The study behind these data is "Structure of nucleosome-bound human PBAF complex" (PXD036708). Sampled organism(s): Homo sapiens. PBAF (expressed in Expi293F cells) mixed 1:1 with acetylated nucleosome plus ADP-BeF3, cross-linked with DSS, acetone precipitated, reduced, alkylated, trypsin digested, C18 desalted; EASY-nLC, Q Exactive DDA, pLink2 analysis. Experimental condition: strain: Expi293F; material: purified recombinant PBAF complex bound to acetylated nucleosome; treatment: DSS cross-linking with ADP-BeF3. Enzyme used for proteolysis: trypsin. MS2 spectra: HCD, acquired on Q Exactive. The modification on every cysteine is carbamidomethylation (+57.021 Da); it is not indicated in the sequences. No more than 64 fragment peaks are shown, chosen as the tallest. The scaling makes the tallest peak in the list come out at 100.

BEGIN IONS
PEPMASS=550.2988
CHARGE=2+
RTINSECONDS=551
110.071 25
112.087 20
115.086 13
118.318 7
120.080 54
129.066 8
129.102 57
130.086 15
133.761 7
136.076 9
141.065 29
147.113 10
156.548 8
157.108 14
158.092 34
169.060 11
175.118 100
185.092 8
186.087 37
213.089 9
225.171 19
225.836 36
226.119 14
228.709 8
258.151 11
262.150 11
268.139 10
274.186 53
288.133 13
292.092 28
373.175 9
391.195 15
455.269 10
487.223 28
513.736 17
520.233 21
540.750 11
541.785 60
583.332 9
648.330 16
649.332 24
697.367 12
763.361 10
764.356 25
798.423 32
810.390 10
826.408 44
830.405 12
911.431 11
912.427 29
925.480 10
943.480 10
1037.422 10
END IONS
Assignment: RIGQQNEVR - near certain, 99%
Mods: none
Elemental formula: C44H78N18O15
Error: -5.8 ppm
Intensity explained: 35%
Bonds covered: 7 of 8
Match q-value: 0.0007
Neutral mass: 1098.583 Da
Cleavage: one end was not made by the enzyme
Fragment assignments:
175.118 → y1
541.785 → parent-NH3++
274.186 → y2
826.408 → b7
158.092 → y1-NH3
112.087 → R-NH3 immonium
157.108 → y1-H2O
830.405 → y7
697.367 → b6
925.480 → b8
943.480 → y8
455.269 → b4
583.332 → b5